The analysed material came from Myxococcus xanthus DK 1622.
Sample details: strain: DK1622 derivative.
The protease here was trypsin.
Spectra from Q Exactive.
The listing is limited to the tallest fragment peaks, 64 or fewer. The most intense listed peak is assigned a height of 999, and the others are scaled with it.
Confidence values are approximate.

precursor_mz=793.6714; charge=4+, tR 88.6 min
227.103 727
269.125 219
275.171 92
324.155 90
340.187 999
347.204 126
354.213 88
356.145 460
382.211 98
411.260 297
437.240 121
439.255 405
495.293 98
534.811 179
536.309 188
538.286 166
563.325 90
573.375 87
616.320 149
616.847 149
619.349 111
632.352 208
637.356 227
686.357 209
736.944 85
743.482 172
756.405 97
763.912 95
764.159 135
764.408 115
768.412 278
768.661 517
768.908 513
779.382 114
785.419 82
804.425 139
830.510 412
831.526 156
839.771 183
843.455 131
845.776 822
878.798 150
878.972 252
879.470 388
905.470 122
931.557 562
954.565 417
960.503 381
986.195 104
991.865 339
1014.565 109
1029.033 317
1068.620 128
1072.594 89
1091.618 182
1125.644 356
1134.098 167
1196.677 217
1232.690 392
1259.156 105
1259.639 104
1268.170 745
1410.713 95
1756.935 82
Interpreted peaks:
- 347.204: y3+
- 573.375: y5+
- 743.482: y7+
- 830.510: y8+
- 931.557: y9+
- 1068.620: y10+
- 534.811: y10++
- 1125.644: y11+
- 563.325: y11++
- 1196.677: y12+
- 843.455: y17++
- 1756.935: y18+
- 878.972: y18++
- 960.503: y19++
- 1029.033: y20++
- 686.357: y20+++
- 1134.098: y22++
- 756.405: y22+++
- 1268.170: y25++
- 845.776: y25+++
- 878.798: y26+++
- 991.865: y29+++
- 768.412: y30++++
- 538.286: b5+
- 637.356: b6+
- 905.470: b9+
- 1259.156: y25-H2O++
- 1259.639: y25-NH3++
- 619.349: b6-H2O+
- 227.103: PE internal
- 269.125: PGN internal
- 324.155: PPE internal
- 340.187: PEL internal
- 382.211: GNPL internal
- 437.240: PPEL internal
- 439.255: PELV internal
- 536.309: PPELV internal
- 616.320: PGNPLH internal
- 768.661: y30++++ 13C
- 768.908: y30++++ 13C2
- 879.470: y18++ 13C
Top hit: TPPELVPGNPLHYASGMTLAGHTSGLLITAR, high
Modifications: none; Formula: C141H227N39O42S; Mass error: +0.6 ppm; Bond coverage: 17 of 30; Protein: Molybdopterin oxidoreductase, iron-sulfur binding subunit (MXAN_6079, Q1CZF9); Protein positions: 123-153; Protein's organism: Myxococcus xanthus; Observed mass: 3170.656 Da